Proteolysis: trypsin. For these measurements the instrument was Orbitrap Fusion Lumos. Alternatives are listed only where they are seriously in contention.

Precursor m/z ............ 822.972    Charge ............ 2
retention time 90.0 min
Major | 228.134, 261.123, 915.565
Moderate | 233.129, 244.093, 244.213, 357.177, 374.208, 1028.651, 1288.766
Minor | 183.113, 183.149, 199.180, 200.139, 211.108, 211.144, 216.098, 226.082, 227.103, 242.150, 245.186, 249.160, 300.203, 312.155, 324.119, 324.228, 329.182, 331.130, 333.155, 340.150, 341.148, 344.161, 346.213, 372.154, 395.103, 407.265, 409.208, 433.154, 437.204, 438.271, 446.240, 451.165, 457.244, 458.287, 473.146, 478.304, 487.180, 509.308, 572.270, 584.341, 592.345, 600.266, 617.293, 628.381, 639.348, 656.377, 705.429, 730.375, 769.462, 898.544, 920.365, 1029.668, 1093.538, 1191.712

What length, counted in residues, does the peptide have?
Residue count: 14.

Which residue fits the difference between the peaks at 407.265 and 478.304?
The gap is 71.039, which matches alanine (A), residue mass 71.037.

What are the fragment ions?
IP-28 internal 183.149
a(2) 200.139
b(2)-17 211.108
IP internal 211.144
NE-28 internal 216.098
NE-18 internal 226.082
EP internal 227.103
b(2) 228.134
PY-28 internal 233.129
NE internal 244.093
PY internal 261.123
IPL internal 324.228
a(3) 329.182
NAF internal 333.155
b(3)-17 340.150
NEP internal 341.148
b(3) 357.177
PYI internal 374.208
y(3) 407.265
b(4)-17 437.204
PLIN internal 438.271
INAF internal 446.240
y(8)^2+ 458.287
y(4) 478.304
PLINA internal 509.308
PYIPL internal 584.341
y(5) 592.345
b(5)-17 600.266
b(5) 617.293
PLINAF internal 656.377
y(6) 705.429
b(6) 730.375
y(8)-17 898.544
y(8) 915.565
y(9) 1028.651
y(10) 1191.712
y(11) 1288.766

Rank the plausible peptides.
1. INEPYIPLINAFLK (prob. 0.99)